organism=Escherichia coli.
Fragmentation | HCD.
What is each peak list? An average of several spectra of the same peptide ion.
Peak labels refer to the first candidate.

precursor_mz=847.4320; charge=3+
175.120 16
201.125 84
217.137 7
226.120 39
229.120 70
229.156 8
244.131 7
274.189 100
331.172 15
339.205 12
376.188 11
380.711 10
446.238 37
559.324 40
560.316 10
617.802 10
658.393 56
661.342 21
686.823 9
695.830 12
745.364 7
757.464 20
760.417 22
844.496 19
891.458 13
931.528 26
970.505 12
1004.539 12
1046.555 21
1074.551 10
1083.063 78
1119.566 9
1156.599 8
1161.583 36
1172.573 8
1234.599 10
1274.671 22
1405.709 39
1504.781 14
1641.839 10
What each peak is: y1 +R = 175.120, y2 +V = 274.189, y4 +GD = 446.238, y5 +I = 559.324, y6 +V = 658.393, y7 +V = 757.464, y8 +S = 844.496, y9 +S = 931.528, y10 +D = 1046.555, y11 +D = 1161.583, y12 +I = 1274.671, y13 +M = 1405.709, y14 +V = 1504.781, y15 +H = 1641.839, y18++ +IGQ = 970.505, y20++ +PQ = 1083.063, y21++ +F = 1156.599, b2 +DL = 229.120, b3 +F = 376.188, y20-NH3++ = 1074.551, a2 = 201.125, internal-PQ = 226.120, internal-PQI = 339.205, internal-PQIGQH = 661.342
Proposed peptides:
  DLFPQIGQHVMIDDSSVVIGDVR (99%)
Molecular formula: C111H178N30O36S | Monoisotopic mass: 2539.2741 Da | Share of listed intensity explained: 82%